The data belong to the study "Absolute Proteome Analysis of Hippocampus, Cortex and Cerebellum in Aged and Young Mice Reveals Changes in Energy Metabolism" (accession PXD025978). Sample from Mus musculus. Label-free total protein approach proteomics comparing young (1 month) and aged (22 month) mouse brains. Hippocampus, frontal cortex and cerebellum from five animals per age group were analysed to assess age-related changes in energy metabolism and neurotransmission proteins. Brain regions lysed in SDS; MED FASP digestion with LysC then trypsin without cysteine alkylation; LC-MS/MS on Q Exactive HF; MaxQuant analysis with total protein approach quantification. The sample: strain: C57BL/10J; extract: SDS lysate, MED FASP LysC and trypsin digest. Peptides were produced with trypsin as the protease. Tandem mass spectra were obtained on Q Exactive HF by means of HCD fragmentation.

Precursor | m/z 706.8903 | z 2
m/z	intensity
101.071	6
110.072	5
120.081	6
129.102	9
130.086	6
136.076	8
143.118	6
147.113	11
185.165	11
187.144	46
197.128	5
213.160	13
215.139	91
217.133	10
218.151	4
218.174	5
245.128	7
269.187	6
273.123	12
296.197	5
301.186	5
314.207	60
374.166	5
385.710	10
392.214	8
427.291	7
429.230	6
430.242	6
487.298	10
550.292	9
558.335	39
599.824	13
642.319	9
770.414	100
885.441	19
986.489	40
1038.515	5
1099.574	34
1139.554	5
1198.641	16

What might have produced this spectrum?
TLVLTDPDAPSRK
Confidence in the match: 99%

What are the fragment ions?
129.10: y1-18, 130.09: y1-17, 147.11: y1, 185.17: internal LV-28, 187.14: a2, 197.13: b2-18, 213.16: internal LV, 215.14: b2, 296.20: b3-18, 314.21: b3, 385.71: y7^2, 427.29: b4, 487.30: y4, 550.29: y10^2, 558.34: y5, 599.82: y11^2, 770.41: y7, 885.44: y8, 986.49: y9, 1099.57: y10, 1198.64: y11